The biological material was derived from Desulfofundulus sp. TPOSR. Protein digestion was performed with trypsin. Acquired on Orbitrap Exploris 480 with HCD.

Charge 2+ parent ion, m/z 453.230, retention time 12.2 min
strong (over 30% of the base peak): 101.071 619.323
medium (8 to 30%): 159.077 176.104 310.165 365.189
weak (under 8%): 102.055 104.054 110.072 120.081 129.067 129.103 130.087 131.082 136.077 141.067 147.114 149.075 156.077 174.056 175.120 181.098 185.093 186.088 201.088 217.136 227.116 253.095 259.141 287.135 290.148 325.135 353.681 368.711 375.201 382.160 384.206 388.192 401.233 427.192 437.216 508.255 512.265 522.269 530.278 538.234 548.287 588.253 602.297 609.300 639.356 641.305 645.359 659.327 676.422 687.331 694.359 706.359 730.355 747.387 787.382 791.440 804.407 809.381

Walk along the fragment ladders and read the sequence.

The precursor has m/z 453.230 and charge 2+, which gives a neutral mass of 904.445 Da.

y series from the C-terminal end, starting value H2O + H+ (19.018):
y ion 375.201: +356.183 = a gap (residues unknown)
y ion 522.269: +147.068 = F
y ion 619.323: +97.054 = P
y ion 747.387: +128.064 = Q
y ion 804.407: +57.020 = G
Final y -> MH+: 101.05 = T

The b series goes from the N-terminus, and its starting value is a proton (1.007):
b2 159.077: +158.070 = a gap that may be A + S, or G + T (this step gives no order)
b3 287.135: +128.058 = Q

These singly charged ions give only part of the sequence: TGQPF<356.183>.

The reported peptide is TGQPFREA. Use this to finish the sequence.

356.183: REA, 356.181 by calculation
Total: 904.440 Da calculated, 904.445 Da from the precursor.

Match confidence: confident
Fragment ions: Imm-Q at 101.071, Imm-E at 102.055, Imm-F at 120.081, a2 at 131.082, b2-H2O at 141.067, b2 at 159.077, int GQ at 186.088, y2-H2O at 201.088, a3 at 259.141, b3 at 287.135, y5++ at 310.165, y6-H2O++ at 365.189, y3 at 375.201, int PFR at 401.233, y4 at 522.269, int PFRE at 530.278, y5-NH3 at 602.297, y5 at 619.323, y6-NH3 at 730.355, y6 at 747.387, y7-NH3 at 787.382, y7 at 804.407